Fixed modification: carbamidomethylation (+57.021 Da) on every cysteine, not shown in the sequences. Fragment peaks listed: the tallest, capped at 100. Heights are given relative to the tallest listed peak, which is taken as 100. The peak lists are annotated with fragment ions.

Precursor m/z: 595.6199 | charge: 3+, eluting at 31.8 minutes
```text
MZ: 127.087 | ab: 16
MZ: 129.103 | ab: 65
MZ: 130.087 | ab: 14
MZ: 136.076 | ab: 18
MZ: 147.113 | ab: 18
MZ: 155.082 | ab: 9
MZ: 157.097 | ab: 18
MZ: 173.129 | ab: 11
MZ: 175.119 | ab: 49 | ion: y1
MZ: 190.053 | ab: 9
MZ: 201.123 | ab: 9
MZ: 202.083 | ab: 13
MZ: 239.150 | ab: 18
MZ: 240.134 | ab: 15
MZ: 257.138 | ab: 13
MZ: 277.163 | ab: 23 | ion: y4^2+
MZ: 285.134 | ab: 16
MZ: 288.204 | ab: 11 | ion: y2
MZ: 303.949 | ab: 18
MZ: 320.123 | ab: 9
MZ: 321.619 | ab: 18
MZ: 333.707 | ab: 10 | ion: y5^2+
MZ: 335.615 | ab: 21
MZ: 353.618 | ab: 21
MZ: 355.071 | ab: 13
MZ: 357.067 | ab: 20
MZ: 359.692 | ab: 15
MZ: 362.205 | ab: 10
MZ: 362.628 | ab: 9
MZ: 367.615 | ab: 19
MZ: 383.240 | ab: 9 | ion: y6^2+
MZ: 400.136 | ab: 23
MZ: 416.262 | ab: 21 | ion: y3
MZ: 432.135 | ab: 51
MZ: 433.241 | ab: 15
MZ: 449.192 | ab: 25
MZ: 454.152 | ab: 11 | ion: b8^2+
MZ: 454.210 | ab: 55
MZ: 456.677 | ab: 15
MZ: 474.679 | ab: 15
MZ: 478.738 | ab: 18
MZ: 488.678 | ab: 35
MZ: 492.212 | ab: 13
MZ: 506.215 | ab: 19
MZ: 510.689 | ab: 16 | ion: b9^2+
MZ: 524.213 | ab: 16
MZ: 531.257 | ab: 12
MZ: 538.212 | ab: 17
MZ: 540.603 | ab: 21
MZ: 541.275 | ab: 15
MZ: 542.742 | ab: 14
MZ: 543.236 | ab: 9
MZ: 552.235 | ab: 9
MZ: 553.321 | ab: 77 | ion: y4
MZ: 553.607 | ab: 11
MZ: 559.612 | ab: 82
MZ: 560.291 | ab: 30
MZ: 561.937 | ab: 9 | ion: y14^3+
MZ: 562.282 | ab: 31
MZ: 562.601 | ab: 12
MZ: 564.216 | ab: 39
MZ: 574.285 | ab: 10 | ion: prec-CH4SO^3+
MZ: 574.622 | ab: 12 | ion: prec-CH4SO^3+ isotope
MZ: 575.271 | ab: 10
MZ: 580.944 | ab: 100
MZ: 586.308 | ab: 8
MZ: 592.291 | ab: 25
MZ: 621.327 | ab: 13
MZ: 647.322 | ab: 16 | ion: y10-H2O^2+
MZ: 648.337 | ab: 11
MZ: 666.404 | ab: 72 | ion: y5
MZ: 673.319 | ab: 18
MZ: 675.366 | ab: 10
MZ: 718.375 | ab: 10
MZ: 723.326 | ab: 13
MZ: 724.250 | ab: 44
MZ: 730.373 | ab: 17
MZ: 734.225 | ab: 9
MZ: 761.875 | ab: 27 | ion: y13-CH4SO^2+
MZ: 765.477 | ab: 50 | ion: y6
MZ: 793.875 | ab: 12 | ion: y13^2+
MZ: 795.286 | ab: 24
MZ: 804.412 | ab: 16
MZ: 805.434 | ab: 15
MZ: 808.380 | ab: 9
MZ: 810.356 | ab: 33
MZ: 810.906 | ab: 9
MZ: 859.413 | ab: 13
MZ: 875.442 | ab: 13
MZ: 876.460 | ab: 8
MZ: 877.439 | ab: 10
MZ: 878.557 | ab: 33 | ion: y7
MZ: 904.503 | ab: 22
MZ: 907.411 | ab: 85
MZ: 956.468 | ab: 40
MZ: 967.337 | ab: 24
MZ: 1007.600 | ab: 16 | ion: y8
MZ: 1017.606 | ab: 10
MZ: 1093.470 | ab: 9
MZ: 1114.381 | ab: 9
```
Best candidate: TPGAM(ox)EHELVLHQLR, carrying a calcium ion in place of two protons (+37.947 Da) at an undetermined site, probability 85%

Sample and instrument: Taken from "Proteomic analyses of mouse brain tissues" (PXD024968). Species: Mus musculus. Digested with trypsin. Measured on Q Exactive HF (HCD).